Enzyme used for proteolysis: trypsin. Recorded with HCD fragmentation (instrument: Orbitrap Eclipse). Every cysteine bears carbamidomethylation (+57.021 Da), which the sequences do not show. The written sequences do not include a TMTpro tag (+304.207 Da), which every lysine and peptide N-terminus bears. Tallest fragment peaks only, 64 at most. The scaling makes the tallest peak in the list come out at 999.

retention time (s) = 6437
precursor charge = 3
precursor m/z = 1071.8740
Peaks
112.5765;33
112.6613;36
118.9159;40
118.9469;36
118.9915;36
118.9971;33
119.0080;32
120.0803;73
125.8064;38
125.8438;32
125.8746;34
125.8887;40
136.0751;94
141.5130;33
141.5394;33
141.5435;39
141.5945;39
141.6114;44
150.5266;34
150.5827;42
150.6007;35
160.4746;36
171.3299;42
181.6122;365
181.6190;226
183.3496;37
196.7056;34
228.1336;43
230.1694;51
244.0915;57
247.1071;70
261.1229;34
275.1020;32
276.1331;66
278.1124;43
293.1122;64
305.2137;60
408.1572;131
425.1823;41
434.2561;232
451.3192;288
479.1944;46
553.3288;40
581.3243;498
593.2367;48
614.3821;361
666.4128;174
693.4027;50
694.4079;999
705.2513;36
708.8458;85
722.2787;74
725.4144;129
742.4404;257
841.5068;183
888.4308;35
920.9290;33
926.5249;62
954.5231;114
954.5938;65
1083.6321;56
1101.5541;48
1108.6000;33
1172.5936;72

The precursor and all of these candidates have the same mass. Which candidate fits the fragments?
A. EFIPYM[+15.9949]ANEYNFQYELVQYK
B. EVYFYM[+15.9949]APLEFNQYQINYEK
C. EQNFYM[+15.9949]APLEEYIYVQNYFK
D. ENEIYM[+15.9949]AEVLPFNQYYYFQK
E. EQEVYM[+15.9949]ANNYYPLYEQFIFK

A, which is EFIPYM[+15.9949]ANEYNFQYELVQYK. Totals of matched b and y ions: 12 for A, 2 for B, 2 for C, 2 for D and 2 for E.

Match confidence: near certain, 99%
Annotated peaks:
m/z 451.32: y1
m/z 614.38: y2
m/z 742.44: y3
m/z 841.51: y4
m/z 954.59: y5
m/z 1083.63: y6
m/z 434.26: b1
m/z 581.32: b2
m/z 694.41: b3
m/z 954.52: b5
m/z 1101.55: b6
m/z 1172.59: b7
m/z 725.41: y3-NH3
m/z 1108.60: b7-CH4SO
m/z 553.33: a2
m/z 666.41: a3
m/z 926.52: a5
m/z 228.13: int(VQ)
m/z 244.09: int(NE)
m/z 261.12: int(PY)
m/z 275.10: int(EY-H2O)
m/z 276.13: int(FQ)
m/z 278.11: int(YN)
m/z 293.11: int(EY)
m/z 408.16: int(PYM[+15.9949])
m/z 425.18: int(YNF)
m/z 479.19: int(PYM[+15.9949]A)
m/z 593.24: int(PYM[+15.9949]AN)
m/z 722.28: int(PYM[+15.9949]ANE)
m/z 120.08: imm(F)
m/z 136.08: imm(Y)
m/z 305.21: intact tag